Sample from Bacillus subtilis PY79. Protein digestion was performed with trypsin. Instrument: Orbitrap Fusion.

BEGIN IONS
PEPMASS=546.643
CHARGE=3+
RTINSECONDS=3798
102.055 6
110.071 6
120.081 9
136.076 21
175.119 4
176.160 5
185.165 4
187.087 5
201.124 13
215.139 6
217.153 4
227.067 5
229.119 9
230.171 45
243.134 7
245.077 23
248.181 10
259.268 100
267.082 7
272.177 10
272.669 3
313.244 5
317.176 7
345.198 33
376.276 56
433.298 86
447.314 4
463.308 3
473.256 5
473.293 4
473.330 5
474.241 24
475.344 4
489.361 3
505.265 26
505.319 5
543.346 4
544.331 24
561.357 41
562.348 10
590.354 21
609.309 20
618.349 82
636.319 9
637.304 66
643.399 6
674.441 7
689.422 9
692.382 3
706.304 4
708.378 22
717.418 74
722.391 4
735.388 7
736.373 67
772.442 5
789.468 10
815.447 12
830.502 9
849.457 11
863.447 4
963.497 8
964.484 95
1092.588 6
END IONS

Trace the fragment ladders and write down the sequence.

The precursor at m/z 546.643 with charge 3+ has a neutral mass of 1636.907 Da.

y-ion ladder, read starting at the C-terminus, from H2O plus a proton (19.018):
y1 376.276: +357.258 = K(+229.16)
y2 433.298: +57.022 = G
y3 561.357: +128.059 = Q
y4 674.441: +113.084 = L/I
y5 789.468: +115.027 = D
From: last y ion; to: whole peptide (MH+); difference: 848.45 = a gap (residues unknown)

Series: b; read from: N-terminus; start: a proton (1.007):
b1 345.198: +344.191 = perhaps D, after taking off the terminal +229.16
b2 474.241: +129.043 = E
b3 637.304: +163.063 = Y
b4 736.373: +99.069 = V
b5 849.457: +113.084 = L/I
b6 964.484: +115.027 = D

So far the sequence reads <gap 344.191>EYVLDLQGK[TMT6plex], with masses in place of the unread parts. Mass does not tell L from I, so L stands for either.

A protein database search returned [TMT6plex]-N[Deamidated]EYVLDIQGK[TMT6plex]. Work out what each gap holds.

The gap of 344.191 is [TMT6plex]-N[Deamidated], calculated 344.190.
Whole peptide: calculated 1636.908 Da, measured 1636.907.

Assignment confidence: 99%
Annotated peaks: 964.48 (b6), 433.30 (y2), 736.37 (b4), 637.30 (b3), 376.28 (y1), 230.17 (whole tag), 561.36 (y3), 345.20 (b1), 505.27 (int(EYVL)), 474.24 (b2), 544.33 (y3-NH3), 708.38 (a4), 136.08 (imm(Y)), 609.31 (a3), 201.12 (int(LD-CO)), 849.46 (b5), 789.47 (y5), 229.12 (int(LD)), 674.44 (y4), 102.06 (imm(E)), 772.44 (y5-NH3), 217.15 (y2^2), 543.35 (y3-H2O), 272.67 (y3-NH3^2)